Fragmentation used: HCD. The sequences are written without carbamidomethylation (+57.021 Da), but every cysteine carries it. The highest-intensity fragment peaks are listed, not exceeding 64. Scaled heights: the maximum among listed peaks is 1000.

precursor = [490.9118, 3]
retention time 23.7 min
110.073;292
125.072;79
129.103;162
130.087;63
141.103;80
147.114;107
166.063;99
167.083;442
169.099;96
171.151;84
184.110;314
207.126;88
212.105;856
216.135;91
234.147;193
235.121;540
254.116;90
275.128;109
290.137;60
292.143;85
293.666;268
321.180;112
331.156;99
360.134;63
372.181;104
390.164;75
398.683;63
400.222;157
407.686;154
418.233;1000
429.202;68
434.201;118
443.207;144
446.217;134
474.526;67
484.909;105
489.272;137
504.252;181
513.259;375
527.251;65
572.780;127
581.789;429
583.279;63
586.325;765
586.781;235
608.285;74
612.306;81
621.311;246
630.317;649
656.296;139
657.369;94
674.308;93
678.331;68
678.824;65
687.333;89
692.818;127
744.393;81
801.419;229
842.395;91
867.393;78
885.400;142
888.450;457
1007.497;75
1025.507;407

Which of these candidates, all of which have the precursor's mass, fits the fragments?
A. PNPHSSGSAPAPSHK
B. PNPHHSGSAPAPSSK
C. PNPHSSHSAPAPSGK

Final answer: B, PNPHHSGSAPAPSSK.

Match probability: 0.99
Explained peaks:
y1: 147.114
y2: 234.147
y3: 321.180
y4: 418.233
y5: 489.272
y6: 586.325
y6²⁺: 293.666
y7: 657.369
y8: 744.393
y9: 801.419
y10: 888.450
y11: 1025.507
y11²⁺: 513.259
y12²⁺: 581.789
y13²⁺: 630.317
y14²⁺: 687.333
b2: 212.105
b4: 446.217
b5: 583.279
b5²⁺: 292.143
b8²⁺: 407.686
b9: 885.400
b9²⁺: 443.207
b11²⁺: 527.251
y1-H2O: 129.103
y1-NH3: 130.087
y2-H2O: 216.135
y4-H2O: 400.222
y11-H2O: 1007.497
y11-H2O²⁺: 504.252
y12-H2O²⁺: 572.780
y13-H2O²⁺: 621.311
y14-H2O²⁺: 678.331
y14-NH3²⁺: 678.824
b8-H2O²⁺: 398.683
b9-H2O: 867.393
b9-H2O²⁺: 434.201
a2: 184.110
p-H2O³⁺: 484.909
int. AP-CO: 141.103
int. AP: 169.099
int. PH-CO: 207.126
int. PH: 235.121
int. HH: 275.128
int. PHH: 372.181
immonium H: 110.073